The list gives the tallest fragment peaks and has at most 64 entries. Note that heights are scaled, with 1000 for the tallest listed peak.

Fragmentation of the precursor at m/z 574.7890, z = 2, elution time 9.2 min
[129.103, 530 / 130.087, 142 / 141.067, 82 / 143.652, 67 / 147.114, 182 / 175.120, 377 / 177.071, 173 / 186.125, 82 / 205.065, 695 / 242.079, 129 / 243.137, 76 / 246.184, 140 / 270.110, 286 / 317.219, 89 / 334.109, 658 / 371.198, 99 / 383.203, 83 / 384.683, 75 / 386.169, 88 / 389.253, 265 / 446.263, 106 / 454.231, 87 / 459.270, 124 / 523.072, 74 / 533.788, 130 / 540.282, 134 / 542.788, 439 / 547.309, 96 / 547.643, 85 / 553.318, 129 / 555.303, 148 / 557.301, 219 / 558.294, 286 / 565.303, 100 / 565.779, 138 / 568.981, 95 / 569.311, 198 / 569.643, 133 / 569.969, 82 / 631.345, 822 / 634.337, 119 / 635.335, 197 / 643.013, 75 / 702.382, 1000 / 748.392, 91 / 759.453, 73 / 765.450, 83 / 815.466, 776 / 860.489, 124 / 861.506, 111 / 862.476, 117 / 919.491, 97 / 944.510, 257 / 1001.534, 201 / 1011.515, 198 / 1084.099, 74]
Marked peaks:
mz,ion
147.114,y1
246.184,y2
317.219,y3
446.263,y4
631.345,y6
702.382,y7
815.466,y8
944.510,y9
1001.534,y10
205.065,b2
334.109,b3
129.103,y1-H2O
130.087,y1-NH3
557.301,y5-NH3
141.067,b2-CH4SO
270.110,b3-CH4SO
454.231,b5-CH4SO
177.071,a2
542.788,parent-CH4SO^2+
565.779,parent-H2O^2+
243.137,EL internal
371.198,GELA internal
386.169,AGQE internal
Plausible peptides:
  M(ox)GELAGQEAVK - 99%
Molecular formula: C47H81N13O18S
Monoisotopic mass: 1147.5543 Da
Explained intensity: 63%
Protein: D-ribose-binding protein (DEACI_0955, A0A8S0W7J6)
Residues: 153-163
Protein's organism: Acididesulfobacillus acetoxydans
Precursor neutral mass: 1147.563 Da

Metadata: The sample is from Acididesulfobacillus acetoxydans. Conditions of this sample: strain: DSM 29876; material: cells; medium: anoxic basal medium with glycerol and yeast extract; time: mid-exponential phase; treatment: sulfate as electron acceptor (20 mM sulfate). Digestion protease: trypsin. The spectra come from Orbitrap Exploris 480, and fragmentation was by HCD.